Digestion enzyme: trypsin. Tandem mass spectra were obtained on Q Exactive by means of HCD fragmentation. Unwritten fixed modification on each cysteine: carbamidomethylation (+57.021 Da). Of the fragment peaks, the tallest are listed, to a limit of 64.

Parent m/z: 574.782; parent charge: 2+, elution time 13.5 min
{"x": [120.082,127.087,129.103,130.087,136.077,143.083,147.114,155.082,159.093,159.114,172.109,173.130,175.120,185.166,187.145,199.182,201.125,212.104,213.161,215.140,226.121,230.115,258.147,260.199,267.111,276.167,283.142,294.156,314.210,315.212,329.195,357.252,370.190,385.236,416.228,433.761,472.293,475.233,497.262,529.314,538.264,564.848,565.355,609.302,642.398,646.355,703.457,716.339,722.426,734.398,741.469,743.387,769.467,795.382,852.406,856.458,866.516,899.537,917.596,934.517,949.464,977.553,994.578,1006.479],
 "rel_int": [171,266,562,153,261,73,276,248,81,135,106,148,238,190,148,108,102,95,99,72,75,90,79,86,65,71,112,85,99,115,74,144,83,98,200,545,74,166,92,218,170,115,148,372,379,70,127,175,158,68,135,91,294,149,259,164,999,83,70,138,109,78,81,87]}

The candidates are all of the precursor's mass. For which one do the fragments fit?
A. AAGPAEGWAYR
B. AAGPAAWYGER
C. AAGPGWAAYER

AAGPGWAAYER, option C.

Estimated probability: 0.99
What each peak is: 175.120 -> y_1, 538.264 -> y_4, 609.302 -> y_5, 795.382 -> y_6, 852.406 -> y_7, 949.464 -> y_8, 475.233 -> y_8++, 1006.479 -> y_9, 143.083 -> b_2, 172.109 -> a_3, 136.077 -> immonium Y, 159.093 -> immonium W
Probably mixed in: GPQPPTVSPIR (2+), giving 155.082 -> b_2, 283.142 -> b_3, 472.293 -> y_4, 866.516 -> y_8, 994.578 -> y_9